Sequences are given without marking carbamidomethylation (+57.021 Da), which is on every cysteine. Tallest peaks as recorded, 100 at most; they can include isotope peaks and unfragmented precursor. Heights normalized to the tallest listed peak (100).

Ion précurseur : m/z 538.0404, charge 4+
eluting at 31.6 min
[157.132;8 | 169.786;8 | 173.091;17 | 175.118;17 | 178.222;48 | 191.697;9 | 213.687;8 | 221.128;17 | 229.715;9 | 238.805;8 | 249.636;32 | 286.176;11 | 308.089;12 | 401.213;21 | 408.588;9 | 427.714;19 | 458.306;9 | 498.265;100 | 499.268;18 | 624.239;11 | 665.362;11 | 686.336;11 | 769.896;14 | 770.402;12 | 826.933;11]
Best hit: TAIIIHEKADNFANIPPER (0.90)
Elemental formula: C96H153N27O29; Share of listed intensity explained: 54%; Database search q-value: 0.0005; Species: Mycolicibacterium smegmatis; Measured neutral mass: 2148.132 Da; Residues the ladder does not order: T1-A2, I4-N14, P17-E18
What each peak is:
  173.091 b2
  175.118 y1
  249.636 y4++
  286.176 b3
  401.213 y3
  498.265 y4
  499.268 y4 13C
  769.896 b14++
  770.402 b14++ 13C

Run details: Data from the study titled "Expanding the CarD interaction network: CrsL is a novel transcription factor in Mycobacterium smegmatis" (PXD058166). The material is from Mycolicibacterium smegmatis. The sample: material: cells; genotype: ApeB-FLAG; treatment: anhydrotetracycline induction; dose: 10 ng/mL anhydrotetracycline; time: stationary phase (24 h); medium: Middlebrook 7H9 with 0.2% glycerol and 0.05% Tween 80; extract: anti-FLAG immunoprecipitation eluate. Digestion protease: trypsin. Recorded with HCD fragmentation (instrument: Orbitrap Fusion Lumos).